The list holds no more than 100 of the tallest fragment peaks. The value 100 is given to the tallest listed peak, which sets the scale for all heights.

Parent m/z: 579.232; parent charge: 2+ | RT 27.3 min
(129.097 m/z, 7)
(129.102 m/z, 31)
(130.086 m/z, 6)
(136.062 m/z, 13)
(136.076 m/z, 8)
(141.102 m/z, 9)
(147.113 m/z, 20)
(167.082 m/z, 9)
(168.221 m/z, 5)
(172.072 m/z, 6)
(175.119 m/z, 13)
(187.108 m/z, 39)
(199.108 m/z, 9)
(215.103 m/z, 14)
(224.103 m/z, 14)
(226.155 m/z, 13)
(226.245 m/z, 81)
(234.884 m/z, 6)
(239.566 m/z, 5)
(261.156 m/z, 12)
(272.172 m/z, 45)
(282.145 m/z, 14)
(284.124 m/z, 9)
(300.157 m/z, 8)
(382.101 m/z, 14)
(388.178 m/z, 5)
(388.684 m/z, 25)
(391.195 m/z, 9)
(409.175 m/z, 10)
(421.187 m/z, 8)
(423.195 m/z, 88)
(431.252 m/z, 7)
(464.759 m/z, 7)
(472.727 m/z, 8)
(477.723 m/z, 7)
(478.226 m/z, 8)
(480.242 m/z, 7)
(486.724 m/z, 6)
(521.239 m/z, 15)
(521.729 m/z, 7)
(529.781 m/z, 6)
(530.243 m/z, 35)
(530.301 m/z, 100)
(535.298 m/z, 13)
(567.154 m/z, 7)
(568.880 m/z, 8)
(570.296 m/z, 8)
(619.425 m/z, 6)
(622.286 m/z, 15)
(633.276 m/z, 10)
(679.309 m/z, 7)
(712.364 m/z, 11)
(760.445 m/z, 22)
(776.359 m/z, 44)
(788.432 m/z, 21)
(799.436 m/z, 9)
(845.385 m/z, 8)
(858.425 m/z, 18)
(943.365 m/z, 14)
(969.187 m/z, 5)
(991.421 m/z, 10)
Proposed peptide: DVS(ph)PGNVM(ox)DK - almost certain
PTMs: phosphorylation on S3 and oxidation on M8; Elemental formula: C43H73N12O21PS; Matched intensity: 40%; Cleavages seen: 6 of 9; Order not shown by the fragments: D1-V2, N6-V7, M8-D9
Identified fragments:
423.195: y8-H3PO4++
776.359: y7+
187.108: a2+
530.243: precursor-H3PO4++
129.102: y1-H2O+
388.684: y7++
147.113: y1+
622.286: y5+
943.365: y8+
382.101: b3+
215.103: b2+
712.364: y7-CH4SO+
409.175: y3+
284.124: b3-H3PO4+
472.727: y9-H3PO4++
845.385: y8-H3PO4+
679.309: y6+
130.086: y1-NH3+

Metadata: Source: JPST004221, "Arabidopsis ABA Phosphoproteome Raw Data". The sample originates from Arabidopsis thaliana. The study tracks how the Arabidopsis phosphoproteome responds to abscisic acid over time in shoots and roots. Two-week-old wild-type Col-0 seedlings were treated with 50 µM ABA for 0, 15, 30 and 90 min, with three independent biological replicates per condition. Sample details: strain: Col-0; genotype: wild type; material: shoot; treatment: abscisic acid (ABA); dose: 50 µM; time: 90 min; extract: phosphopeptide enrichment (HAMMOC). Proteins were digested with trypsin. Acquisition details: instrument Q Exactive, fragmentation HCD.